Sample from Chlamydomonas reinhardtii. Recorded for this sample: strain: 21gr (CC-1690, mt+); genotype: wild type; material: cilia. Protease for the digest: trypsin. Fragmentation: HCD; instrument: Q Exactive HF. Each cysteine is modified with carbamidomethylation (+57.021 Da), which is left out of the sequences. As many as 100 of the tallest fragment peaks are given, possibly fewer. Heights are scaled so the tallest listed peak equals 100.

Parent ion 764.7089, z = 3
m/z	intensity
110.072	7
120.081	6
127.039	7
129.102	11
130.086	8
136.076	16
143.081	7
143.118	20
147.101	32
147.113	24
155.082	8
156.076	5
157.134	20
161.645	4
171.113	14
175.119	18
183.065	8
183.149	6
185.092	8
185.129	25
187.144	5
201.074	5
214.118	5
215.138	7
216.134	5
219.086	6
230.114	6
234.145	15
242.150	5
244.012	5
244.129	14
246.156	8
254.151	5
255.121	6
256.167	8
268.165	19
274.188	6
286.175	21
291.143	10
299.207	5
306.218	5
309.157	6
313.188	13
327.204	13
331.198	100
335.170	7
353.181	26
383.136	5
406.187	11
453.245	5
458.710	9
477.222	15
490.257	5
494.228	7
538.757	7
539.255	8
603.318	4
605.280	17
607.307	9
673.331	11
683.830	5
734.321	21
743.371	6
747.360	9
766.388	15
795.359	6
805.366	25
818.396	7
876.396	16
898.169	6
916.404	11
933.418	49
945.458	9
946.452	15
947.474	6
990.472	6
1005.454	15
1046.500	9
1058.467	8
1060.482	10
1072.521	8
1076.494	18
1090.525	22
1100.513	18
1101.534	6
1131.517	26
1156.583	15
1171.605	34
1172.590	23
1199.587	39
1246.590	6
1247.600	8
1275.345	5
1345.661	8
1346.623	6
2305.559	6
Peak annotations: {"175.119": "y1", "246.156": "y2", "406.187": "y3", "477.222": "y4", "605.280": "y5", "734.321": "y6", "805.366": "y7", "876.396": "y8", "933.418": "y9", "1046.500": "y10", "171.113": "b2", "268.165": "b3", "1246.590": "b15", "916.404": "y9-NH3", "1100.513": "y11-NH3", "143.118": "a2", "230.114": "int(SAA)", "242.150": "int(ALG)", "254.151": "int(VPG)", "256.167": "int(AAL)", "313.188": "int(AALG)", "353.181": "int(PGPT)", "1247.600": "b15 isotope"}
Assignment: AVPGPTPPEGGGSAALGAAEQACAR
Estimated confidence: 99%
Elemental formula: C95H154N30O34S; Calculated mass: 2291.0964 Da; Precursor mass error: +3.7 ppm; Share of listed intensity explained: 29%; Bond coverage: 12 of 24; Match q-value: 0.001; Species: Chlamydomonas reinhardtii; Order not fixed by the main ion series: A1-V2, G4-A15